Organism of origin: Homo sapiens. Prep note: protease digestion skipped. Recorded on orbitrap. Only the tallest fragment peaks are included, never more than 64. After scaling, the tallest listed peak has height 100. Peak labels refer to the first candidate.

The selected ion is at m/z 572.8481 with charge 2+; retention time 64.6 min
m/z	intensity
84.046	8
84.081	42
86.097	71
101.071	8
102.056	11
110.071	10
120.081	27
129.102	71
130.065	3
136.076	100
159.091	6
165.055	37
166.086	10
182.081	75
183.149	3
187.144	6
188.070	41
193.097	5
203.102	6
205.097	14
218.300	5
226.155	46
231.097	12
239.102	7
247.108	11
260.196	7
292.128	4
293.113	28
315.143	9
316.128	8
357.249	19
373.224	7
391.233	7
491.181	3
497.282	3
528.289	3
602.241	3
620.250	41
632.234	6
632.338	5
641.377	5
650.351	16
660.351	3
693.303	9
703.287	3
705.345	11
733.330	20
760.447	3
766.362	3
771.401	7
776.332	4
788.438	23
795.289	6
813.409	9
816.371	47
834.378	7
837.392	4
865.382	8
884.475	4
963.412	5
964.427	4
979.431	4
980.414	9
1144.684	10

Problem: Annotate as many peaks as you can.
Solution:
m/z 84.081: K-NH3 immonium
m/z 86.097: L/I immonium
m/z 110.071: H immonium
m/z 120.081: F immonium
m/z 136.076: Y immonium
m/z 260.196: y2
m/z 357.249: y3
m/z 373.224: b3-H2O
m/z 391.233: b3
m/z 528.289: b4
m/z 641.377: b5
m/z 760.447: a6
m/z 788.438: b6
m/z 1144.684: prec

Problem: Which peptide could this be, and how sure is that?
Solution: KYVHLFPKL (very high)